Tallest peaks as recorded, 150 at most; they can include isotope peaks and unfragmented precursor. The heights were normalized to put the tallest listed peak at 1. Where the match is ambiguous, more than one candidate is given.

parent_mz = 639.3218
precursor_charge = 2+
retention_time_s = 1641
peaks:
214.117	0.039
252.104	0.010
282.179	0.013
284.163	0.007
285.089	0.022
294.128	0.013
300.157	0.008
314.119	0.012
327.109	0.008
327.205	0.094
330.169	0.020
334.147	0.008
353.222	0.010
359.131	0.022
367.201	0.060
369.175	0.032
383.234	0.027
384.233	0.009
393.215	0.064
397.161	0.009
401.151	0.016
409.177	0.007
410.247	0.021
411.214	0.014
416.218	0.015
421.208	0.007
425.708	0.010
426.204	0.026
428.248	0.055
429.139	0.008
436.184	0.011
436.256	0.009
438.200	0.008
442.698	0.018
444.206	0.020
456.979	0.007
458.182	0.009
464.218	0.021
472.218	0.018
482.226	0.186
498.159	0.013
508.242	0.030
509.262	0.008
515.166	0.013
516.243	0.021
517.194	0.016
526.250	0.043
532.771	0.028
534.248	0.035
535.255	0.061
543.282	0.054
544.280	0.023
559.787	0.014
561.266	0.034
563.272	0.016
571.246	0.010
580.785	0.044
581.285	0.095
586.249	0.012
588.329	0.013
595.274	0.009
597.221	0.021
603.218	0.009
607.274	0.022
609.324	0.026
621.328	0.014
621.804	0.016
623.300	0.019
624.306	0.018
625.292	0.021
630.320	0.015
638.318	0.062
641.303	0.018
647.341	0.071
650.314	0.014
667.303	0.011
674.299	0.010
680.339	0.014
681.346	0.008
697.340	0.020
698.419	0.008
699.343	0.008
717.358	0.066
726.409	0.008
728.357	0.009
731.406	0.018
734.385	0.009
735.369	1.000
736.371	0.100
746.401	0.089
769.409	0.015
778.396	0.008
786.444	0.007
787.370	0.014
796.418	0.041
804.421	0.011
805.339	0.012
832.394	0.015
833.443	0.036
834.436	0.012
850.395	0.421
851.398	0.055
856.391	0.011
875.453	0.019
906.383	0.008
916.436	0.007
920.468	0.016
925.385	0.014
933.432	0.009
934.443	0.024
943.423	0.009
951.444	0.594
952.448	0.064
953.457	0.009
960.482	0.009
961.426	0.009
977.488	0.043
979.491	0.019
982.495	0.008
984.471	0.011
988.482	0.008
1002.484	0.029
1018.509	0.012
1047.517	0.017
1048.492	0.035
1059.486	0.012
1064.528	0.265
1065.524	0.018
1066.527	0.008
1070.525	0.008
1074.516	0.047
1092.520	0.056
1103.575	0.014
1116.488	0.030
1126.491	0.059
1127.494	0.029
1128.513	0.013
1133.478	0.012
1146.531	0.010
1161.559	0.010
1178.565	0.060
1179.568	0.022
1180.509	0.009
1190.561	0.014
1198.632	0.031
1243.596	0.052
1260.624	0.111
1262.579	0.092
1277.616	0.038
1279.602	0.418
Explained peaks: y3 = 367.201; y4 = 482.226; y5 = 581.285; y7 = 735.369; y8 = 850.395; y8²⁺ = 425.708; y9 = 951.444; y10 = 1064.528; y10²⁺ = 532.771; y11 = 1178.565; b2 = 214.117; b3 = 327.205; b4 = 428.248; b5 = 543.282; b7 = 697.340; b8 = 796.418; y4-H2O = 464.218; y8-H2O = 832.394; y9-H2O = 933.432; y10-NH3 = 1047.517; y11-NH3 = 1161.559; y11-H2O²⁺ = 580.785; b4-H2O = 410.247; b5-NH3 = 526.250; b6-NH3 = 623.300; b7-NH3 = 680.339; b8-H2O = 778.396; parent-H2O²⁺ = 630.320; internal LTD = 330.169; internal DPGV = 369.175; b5 13C = 544.280; b7-NH3 13C = 681.346; y7 13C = 736.371; y8 13C = 851.398; y9 13C = 952.448; y9 13C2 = 953.457; y10 13C = 1065.524; y10 13C2 = 1066.527; y11 13C = 1179.568
Candidates: {"VNLTDPGVN[+0.9840]GYK": 0.99}
Error: -0.7 ppm; Explained intensity: 57%; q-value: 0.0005; Protein: TonB-linked outer membrane protein, SusC/RagA family (SAMN05444388_10228, A0A1M5IBV6); Protein positions: 783-794; Species: Flavobacterium johnsoniae; Measured neutral mass: 1276.629 Da; Residues the ladder does not order: P6-G7, G10-K12

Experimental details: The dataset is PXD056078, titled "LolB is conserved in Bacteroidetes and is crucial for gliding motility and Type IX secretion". In terms of species, the sample is from Flavobacterium johnsoniae. Protease for the digest: trypsin. The mass spectrometer was timsTOF Pro.